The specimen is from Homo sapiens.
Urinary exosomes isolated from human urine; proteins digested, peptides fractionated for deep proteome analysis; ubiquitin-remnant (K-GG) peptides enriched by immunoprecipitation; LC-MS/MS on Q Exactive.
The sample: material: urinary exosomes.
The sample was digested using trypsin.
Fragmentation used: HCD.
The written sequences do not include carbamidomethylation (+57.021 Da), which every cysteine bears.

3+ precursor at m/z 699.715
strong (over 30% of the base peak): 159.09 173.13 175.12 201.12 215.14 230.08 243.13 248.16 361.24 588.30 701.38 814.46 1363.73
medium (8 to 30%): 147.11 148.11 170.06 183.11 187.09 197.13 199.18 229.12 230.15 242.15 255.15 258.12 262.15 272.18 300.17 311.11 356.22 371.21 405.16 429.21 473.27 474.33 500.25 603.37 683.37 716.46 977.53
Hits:
#1 KGSISDLLYM[+15.9949]AWLEILTK (near certain)
Mods: oxidation on M10; Chemical formula: C97H157N21O28S; Calculated monoisotopic mass: 2096.1228 Da; Share of listed intensity explained: 83%; Bond coverage: 11 of 17; From protein: Solute carrier family 12 member 1 (SLC12A1, Q13621); Residues: 1062-1079; Measured neutral mass: 2096.123 Da; Order not shown by the fragments: K1-S5, M10-W12
Marked peaks: 147.11 [y1], 159.09 [Imm-W], 173.13 [int SI-CO], 183.11 [int SI-H2O], 197.13 [int LT-H2O], 201.12 [int SI], 215.14 [int LT], 229.12 [int DL], 230.15 [y2-H2O], 243.13 [int LE], 248.16 [y2], 255.15 [b3-H2O], 258.12 [int AW], 272.18 [int WL-CO], 300.17 [int WL], 311.11 [int YM[+15.9949]], 356.22 [int LEI], 361.24 [y3], 371.21 [int AWL], 405.16 [int M[+15.9949]AW], 429.21 [int WLE], 473.27 [b5], 474.33 [y4], 500.25 [int AWLE], 588.30 [b6], 603.37 [y5], 683.37 [b7-H2O], 701.38 [b7], 716.46 [y6], 814.46 [b8], 977.53 [b9]